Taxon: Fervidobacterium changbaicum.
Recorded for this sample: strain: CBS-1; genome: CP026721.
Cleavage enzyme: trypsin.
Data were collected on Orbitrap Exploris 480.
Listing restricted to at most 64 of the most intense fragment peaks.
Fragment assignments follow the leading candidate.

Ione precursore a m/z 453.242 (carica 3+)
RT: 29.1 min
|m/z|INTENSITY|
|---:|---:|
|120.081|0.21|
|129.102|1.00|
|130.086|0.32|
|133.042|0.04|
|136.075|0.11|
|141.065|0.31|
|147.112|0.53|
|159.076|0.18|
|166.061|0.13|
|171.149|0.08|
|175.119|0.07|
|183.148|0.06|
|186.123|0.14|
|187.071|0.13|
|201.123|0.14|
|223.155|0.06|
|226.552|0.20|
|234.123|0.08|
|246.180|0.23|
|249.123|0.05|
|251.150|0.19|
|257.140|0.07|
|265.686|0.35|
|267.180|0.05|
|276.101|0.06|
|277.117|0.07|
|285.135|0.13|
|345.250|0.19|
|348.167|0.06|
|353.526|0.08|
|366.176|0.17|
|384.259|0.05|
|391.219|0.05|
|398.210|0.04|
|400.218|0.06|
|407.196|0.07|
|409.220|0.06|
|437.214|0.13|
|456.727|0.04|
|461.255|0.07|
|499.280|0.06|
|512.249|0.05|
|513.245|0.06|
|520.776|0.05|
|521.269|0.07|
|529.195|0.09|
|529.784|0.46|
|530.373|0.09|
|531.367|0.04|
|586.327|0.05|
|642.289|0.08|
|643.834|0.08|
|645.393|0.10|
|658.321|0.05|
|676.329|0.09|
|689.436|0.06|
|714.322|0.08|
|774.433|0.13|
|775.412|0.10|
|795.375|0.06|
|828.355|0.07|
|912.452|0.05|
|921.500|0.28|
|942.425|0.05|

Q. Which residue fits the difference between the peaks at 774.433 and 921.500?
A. Peak-to-peak difference 147.067; matches phenylalanine (F), residue mass 147.068.

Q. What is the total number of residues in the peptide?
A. The peptide is 12 residues long.

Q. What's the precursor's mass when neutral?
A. The neutral mass is 1356.704 Da, from (m/z − 1.00728) × 3.

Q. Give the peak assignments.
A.
  129.10 y_1-H2O
  147.11 y_1
  529.78 y_9++
  265.69 y_5++
  130.09 y_1-NH3
  921.50 y_8
  246.18 y_2
  120.08 imm F
  251.15 int(IH)
  345.25 y_3
  159.08 a_2
  366.18 int(DIH)
  186.12 int(GK)
  774.43 y_7
  285.14 int(HF)
  187.07 b_2
  437.21 b_4
  645.39 y_6
  643.83 y_11++
  353.53 y_9+++
  828.36 b_7
  257.14 int(HF-CO)
  461.26 y_8++
  277.12 int(FE)
  521.27 y_9-NH3++
  513.25 int(DIHF)
  223.16 int(IH-CO)
  409.22 a_4
  400.22 int(DGKV)
  520.78 y_9-H2O++
  249.12 int(FE-CO)
  391.22 y_10+++
  384.26 int(GKVV)
  586.33 y_10++

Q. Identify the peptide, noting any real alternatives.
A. ADIHFEDGKVVK (secure, 99%)